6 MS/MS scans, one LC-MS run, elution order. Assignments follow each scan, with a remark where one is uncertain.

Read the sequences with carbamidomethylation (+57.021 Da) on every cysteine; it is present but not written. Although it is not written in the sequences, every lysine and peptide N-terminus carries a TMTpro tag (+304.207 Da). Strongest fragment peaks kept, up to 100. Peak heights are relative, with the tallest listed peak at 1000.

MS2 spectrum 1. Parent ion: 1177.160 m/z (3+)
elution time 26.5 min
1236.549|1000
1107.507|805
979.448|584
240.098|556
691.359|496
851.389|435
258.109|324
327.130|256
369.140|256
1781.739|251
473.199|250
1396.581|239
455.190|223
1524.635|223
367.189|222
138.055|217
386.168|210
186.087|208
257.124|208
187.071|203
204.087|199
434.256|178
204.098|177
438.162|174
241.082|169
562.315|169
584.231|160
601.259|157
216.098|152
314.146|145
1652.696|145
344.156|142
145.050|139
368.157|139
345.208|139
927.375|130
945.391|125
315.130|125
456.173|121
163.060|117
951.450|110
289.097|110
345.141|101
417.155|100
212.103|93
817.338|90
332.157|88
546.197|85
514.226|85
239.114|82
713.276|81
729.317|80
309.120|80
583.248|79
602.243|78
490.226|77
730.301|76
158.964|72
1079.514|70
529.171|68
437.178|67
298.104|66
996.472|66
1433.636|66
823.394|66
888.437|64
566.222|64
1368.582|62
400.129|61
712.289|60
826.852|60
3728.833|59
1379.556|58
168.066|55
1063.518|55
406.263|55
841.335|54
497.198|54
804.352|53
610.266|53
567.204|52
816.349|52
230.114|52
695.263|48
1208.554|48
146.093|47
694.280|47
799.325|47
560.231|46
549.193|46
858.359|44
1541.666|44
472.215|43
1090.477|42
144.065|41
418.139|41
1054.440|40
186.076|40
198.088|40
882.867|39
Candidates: {"EQECQQECQQESQQESQQESQQEQQG": "very strong, 99%"}
Peak annotations: 186.087 (y2-H2O) | 187.071 (y2-NH3) | 204.098 (y2) | 314.146 (y3-H2O) | 315.130 (y3-NH3) | 327.130 (int QES-H2O) | 332.157 (y3) | 344.156 (int SQQ) | 345.141 (int QES) | 368.157 (int QQE-H2O) | 386.168 (int QQE) | 400.129 (int QEC-H2O) | 406.263 (a1) | 417.155 (int CQQ) | 418.139 (int QEC) | 434.256 (b1) | 473.199 (int QQES) | 514.226 (int QQEQ) | 546.197 (int QECQ) | 562.315 (b2) | 691.359 (b3) | 804.352 (y7) | 823.394 (a4) | 851.389 (b4) | 951.450 (a5) | 979.448 (b5) | 1079.514 (a6) | 1090.477 (b6-NH3) | 1107.507 (b6) | 1208.554 (a7) | 1236.549 (b7) | 1368.582 (a8) | 1379.556 (b8-NH3) | 1396.581 (b8) | 1524.635 (b9) | 1652.696 (b10) | 1781.739 (b11)

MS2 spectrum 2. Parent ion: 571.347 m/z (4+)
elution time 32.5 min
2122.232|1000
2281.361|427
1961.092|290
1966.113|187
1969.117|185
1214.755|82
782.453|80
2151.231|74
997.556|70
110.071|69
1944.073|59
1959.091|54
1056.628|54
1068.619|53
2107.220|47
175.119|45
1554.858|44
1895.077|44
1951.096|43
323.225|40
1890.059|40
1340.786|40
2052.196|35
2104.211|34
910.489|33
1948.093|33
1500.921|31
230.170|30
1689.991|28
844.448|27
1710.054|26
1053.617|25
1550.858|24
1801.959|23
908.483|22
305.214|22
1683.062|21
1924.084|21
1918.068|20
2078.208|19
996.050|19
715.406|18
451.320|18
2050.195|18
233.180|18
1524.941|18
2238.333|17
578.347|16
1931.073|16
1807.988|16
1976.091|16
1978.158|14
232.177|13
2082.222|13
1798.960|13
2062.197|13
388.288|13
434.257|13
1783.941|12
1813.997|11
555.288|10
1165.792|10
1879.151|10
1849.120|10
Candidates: {"EKSDKPLPAGTAR": "moderate, 70%"}
Peak annotations: 175.119 (y1) | 305.214 (intact tag) | 434.257 (b1) | 555.288 (y6-NH3) | 782.453 (y8) | 1068.619 (b4) | 1214.755 (y9) | 1500.921 (b5) | 1849.120 (y12) | 1879.151 (b9)

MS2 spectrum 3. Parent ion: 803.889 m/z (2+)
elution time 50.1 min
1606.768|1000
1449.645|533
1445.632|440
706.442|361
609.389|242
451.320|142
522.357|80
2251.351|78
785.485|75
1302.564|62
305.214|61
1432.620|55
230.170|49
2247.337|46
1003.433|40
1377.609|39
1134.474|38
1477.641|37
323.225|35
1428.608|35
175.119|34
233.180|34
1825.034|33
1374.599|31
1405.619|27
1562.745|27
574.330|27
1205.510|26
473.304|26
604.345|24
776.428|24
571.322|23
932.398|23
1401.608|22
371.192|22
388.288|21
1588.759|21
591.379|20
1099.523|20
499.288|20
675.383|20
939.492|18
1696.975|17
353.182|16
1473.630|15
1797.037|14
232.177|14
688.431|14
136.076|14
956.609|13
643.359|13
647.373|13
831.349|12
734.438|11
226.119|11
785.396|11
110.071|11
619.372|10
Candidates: {"PAMATYCMTTR": "strong, 90%"}
Peak annotations: 136.076 (Y immonium) | 175.119 (y1) | 305.214 (intact tag) | 473.304 (b2) | 604.345 (b3) | 675.383 (b4) | 776.428 (b5) | 831.349 (y6) | 932.398 (y7) | 939.492 (b6) | 1003.433 (y8) | 1099.523 (b7) | 1134.474 (y9) | 1205.510 (y10) | 1606.768 (p)

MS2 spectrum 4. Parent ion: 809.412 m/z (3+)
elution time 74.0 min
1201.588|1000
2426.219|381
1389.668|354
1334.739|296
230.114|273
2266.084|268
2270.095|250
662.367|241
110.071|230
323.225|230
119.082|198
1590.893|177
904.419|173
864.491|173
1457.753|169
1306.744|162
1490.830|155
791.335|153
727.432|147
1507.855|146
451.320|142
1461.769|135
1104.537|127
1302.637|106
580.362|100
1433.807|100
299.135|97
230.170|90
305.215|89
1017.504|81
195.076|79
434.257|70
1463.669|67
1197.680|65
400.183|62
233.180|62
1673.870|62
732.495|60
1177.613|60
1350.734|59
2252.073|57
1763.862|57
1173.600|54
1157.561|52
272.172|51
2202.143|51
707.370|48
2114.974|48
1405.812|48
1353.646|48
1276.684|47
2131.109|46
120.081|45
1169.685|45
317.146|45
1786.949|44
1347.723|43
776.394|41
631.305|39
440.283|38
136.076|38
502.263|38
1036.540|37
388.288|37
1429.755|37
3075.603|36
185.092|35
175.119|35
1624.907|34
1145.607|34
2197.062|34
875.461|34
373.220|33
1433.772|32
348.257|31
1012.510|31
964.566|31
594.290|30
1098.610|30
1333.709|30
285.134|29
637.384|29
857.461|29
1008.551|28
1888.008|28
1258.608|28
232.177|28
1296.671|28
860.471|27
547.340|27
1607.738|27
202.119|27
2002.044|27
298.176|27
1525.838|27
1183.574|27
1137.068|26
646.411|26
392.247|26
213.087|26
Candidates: {"SVGDGETVEFDVVEGEK + a sodium ion in place of a proton (+21.982 Da) (site open)": "very weak, 35%"}
Peak annotations: 120.081 (F immonium) | 305.215 (intact tag) | 392.247 (b1) | 451.320 (y1) | 580.362 (y2) | 637.384 (y3) | 964.566 (y6) | 1763.862 (y13) | 2426.219 (p)

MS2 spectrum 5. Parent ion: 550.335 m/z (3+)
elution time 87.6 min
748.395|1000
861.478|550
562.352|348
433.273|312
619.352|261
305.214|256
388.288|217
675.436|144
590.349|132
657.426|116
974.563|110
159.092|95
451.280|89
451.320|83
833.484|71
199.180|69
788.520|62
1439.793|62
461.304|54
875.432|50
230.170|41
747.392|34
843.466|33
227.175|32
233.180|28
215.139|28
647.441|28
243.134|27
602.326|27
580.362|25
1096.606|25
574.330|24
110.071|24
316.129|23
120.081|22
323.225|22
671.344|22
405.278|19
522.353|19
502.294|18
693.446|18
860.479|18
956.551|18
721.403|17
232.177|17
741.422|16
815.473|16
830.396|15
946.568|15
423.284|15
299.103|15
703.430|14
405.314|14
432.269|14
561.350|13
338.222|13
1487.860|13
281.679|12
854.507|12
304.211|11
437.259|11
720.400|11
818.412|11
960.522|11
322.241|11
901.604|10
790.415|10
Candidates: {"QWELLLE[-18.0106]K": "strong, 90%"}
Peak annotations: 159.092 (W immonium) | 199.180 (int LL-CO) | 215.139 (int EL-CO) | 227.175 (int LL) | 243.134 (int EL) | 281.679 (y2++) | 305.214 (intact tag) | 316.129 (int WE) | 338.222 (y3++) | 405.278 (a1) | 433.273 (b1) | 451.320 (y1) | 562.352 (y2) | 602.326 (b2-NH3) | 619.352 (b2) | 657.426 (y3-H2O) | 675.436 (y3) | 720.400 (a3) | 748.395 (b3) | 788.520 (y4) | 833.484 (a4) | 843.466 (b4-H2O) | 861.478 (b4) | 901.604 (y5) | 946.568 (a5) | 956.551 (b5-H2O) | 974.563 (b5)

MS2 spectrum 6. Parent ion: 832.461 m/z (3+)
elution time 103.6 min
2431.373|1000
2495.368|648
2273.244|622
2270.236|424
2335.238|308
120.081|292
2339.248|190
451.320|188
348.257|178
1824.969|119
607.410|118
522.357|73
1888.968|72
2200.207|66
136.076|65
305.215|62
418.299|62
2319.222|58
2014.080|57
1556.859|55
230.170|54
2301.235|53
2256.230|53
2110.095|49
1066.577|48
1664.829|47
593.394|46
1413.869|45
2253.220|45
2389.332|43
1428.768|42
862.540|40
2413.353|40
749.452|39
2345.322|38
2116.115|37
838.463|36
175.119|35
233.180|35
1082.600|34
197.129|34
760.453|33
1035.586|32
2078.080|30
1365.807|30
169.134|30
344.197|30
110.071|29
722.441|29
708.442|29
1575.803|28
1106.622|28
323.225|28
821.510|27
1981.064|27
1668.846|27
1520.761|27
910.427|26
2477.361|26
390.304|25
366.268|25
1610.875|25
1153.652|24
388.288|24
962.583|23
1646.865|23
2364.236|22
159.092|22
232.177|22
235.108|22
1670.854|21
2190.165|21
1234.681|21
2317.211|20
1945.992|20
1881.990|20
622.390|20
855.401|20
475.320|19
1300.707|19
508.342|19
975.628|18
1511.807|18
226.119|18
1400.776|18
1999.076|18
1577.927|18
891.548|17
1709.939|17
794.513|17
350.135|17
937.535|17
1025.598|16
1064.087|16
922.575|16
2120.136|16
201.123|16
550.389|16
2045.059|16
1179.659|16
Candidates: no reliable match

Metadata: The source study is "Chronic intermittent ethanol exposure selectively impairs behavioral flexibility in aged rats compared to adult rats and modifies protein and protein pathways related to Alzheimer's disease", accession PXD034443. The sample comes from Rattus norvegicus. Recorded for this sample: material: hippocampus; time: aged (70 weeks old at start); tmt mix: ethanol gavage and water gavage rats; fraction: 9. enzyme=trypsin. The mass spectrometer was Q Exactive HF.